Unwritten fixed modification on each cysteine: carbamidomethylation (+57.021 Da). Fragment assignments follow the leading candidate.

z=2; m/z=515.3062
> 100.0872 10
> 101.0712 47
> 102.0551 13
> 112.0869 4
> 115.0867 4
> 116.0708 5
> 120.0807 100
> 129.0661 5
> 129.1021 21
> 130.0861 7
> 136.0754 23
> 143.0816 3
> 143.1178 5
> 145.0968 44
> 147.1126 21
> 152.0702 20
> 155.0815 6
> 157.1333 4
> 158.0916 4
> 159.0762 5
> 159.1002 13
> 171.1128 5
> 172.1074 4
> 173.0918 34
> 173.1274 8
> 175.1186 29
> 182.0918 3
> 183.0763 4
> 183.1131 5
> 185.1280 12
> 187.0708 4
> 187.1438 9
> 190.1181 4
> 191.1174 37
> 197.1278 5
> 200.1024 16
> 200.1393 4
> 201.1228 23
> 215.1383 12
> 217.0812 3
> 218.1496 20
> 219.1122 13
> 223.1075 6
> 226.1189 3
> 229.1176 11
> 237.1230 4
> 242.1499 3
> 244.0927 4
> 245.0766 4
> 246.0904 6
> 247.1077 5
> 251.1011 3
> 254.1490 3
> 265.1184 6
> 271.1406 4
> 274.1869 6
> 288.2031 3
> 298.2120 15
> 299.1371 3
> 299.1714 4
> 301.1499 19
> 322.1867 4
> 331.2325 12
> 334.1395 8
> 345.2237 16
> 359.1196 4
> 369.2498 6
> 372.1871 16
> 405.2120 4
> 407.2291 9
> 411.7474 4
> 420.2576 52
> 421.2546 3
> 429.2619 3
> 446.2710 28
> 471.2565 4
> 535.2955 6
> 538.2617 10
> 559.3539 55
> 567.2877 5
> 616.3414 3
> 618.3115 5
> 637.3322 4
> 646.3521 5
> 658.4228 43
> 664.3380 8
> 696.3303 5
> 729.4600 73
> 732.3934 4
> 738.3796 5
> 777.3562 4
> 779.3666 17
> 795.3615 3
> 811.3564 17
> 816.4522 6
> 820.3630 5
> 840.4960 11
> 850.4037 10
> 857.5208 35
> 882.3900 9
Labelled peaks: 729.4600 -> y7, 559.3539 -> y5, 420.2576 -> y8-H2O++, 101.0712 -> imm. Q, 145.0968 -> a2, 658.4228 -> y6, 857.5208 -> y8, 173.0918 -> b2, 175.1186 -> y1, 446.2710 -> y4, 301.1499 -> b3, 372.1871 -> b4, 345.2237 -> y3, 840.4960 -> y8-NH3, 155.0815 -> b2-H2O, 299.1714 -> int. QAV, 112.0869 -> imm. R-NH3, 271.1406 -> int. AQA, 471.2565 -> b5, 158.0916 -> y1-NH3, 429.2619 -> y8++, 288.2031 -> y2
Top candidate: TAQAVLTGIR [secure]
PTMs: none; Molecular formula: C44H80N14O14; Monoisotopic mass: 1028.5978 Da; Error: +0.0 ppm; Backbone bonds with an ion: 8 of 9; Species: Marchantia polymorpha

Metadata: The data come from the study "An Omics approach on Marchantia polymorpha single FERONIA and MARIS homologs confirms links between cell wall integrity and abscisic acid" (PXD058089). Species: Marchantia polymorpha. Conditions of this sample: run type: fraction series; material: thallus with rhizoids; pooled conditions: Tak-1, Tak-2, Mpfer-1, Mpmri-1; extract: strong cation exchange fractionation; fraction: SCX fraction 6. The sample was digested using trypsin. Tandem mass spectra were obtained on Q Exactive Plus by means of HCD fragmentation.